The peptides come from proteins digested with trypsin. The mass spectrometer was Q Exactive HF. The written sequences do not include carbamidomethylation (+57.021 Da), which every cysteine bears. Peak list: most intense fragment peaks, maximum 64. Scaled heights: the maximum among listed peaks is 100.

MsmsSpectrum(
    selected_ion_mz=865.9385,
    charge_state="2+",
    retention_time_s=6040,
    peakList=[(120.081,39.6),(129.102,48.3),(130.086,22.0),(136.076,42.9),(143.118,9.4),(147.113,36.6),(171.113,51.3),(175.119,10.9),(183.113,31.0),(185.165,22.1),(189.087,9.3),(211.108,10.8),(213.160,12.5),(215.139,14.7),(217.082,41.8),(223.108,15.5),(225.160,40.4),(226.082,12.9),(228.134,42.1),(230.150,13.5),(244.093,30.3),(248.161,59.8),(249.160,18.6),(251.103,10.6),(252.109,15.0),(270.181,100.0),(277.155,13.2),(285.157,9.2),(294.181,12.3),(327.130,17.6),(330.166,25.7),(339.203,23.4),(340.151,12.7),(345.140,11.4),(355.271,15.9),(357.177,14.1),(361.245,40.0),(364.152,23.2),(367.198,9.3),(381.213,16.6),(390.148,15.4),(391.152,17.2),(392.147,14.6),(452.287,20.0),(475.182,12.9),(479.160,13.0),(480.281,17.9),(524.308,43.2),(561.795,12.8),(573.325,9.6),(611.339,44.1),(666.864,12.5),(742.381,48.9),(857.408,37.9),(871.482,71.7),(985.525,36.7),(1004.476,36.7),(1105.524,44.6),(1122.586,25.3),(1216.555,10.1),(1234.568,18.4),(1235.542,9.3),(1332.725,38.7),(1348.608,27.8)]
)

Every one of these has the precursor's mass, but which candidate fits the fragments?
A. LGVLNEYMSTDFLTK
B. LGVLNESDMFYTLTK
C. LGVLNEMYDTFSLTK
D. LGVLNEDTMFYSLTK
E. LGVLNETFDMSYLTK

E.

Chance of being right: 0.99
Annotation: b(3) = 270.18, y(2) = 248.16, b(2) = 171.11, y(6) = 742.38, y(1)-H2O = 129.10, y(9) = 1105.52, y(5) = 611.34, y(4) = 524.31, imm Y = 136.08, internal LN = 228.13, y(3) = 361.25, imm F = 120.08, y(7) = 857.41, y(8) = 1004.48, y(1) = 147.11, internal NE = 244.09, y(11) = 1348.61, internal TFD = 364.15, internal VL-CO = 185.17, y(1)-NH3 = 130.09, internal YL-CO = 249.16, y(10) = 1234.57, b(5)-NH3 = 480.28, internal NET-H2O = 327.13, internal SY-CO = 223.11, internal LT = 215.14, internal LNE = 357.18, y(2)-H2O = 230.15, internal YL = 277.16, internal NE-H2O = 226.08, internal VL = 213.16, internal NET = 345.14, internal SY = 251.10, y(10)-H2O = 1216.56, a(2) = 143.12